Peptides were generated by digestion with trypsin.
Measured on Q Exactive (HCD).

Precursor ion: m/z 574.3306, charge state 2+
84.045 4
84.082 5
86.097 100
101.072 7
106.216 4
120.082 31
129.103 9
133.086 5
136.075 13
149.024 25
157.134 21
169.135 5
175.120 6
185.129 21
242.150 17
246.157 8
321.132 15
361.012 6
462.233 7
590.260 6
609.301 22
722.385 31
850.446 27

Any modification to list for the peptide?
No.

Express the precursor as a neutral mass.
1146.647 Da, i.e. (m/z − 1.00728) × 2.

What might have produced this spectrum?
LAIQLFSEAR
Confidence in the match: 99%
Not ruled out: none

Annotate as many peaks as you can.
y1 = 175.120; y2 = 246.157; y4 = 462.233; y5 = 609.301; y6 = 722.385; y7 = 850.446; b2 = 185.129; a2 = 157.134; IQ internal = 242.150; immonium E-H2O = 84.045; immonium L/I = 86.097; immonium Q = 101.072; immonium F = 120.082

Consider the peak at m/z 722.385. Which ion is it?
Identity of m/z 722.385: y6 - the last 6 residues (LFSEAR), charge 1+.